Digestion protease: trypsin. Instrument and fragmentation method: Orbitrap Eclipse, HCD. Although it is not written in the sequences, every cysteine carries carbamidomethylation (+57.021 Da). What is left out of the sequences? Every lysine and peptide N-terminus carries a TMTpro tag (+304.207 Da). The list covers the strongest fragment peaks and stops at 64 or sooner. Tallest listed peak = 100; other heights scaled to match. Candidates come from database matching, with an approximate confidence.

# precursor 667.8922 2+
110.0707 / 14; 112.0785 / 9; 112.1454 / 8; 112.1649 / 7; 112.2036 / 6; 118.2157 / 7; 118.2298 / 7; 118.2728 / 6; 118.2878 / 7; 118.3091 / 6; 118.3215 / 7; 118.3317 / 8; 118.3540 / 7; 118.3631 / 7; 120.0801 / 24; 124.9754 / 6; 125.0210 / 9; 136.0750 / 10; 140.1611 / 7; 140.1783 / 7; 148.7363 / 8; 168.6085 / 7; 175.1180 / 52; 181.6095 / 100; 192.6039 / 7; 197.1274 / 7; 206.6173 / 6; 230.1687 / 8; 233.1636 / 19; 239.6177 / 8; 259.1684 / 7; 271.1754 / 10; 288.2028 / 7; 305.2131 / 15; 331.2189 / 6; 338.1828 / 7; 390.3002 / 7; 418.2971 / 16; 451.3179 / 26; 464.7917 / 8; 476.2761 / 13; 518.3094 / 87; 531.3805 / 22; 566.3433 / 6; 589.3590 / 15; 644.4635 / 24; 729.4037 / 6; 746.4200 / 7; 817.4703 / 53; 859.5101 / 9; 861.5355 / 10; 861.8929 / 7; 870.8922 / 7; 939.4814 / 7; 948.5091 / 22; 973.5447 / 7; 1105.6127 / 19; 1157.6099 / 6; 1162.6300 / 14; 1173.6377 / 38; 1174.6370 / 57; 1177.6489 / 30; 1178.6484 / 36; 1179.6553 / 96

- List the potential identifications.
  - GNILDMVLR	very high

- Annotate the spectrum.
  - 175.1180: y1
- 271.1754: y2-NH3
- 288.2028: y2
- 305.2131: intact tag
- 476.2761: b2
- 518.3094: y4
- 589.3590: b3
- 746.4200: y6
- 817.4703: b5
- 859.5101: y7
- 948.5091: b6
- 973.5447: y8

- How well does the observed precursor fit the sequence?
  That is an error of -1.0 ppm, since the calculated m/z is 667.8929.

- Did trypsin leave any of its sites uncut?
  No site was missed.

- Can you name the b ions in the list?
  b2, b3, b5 and b6.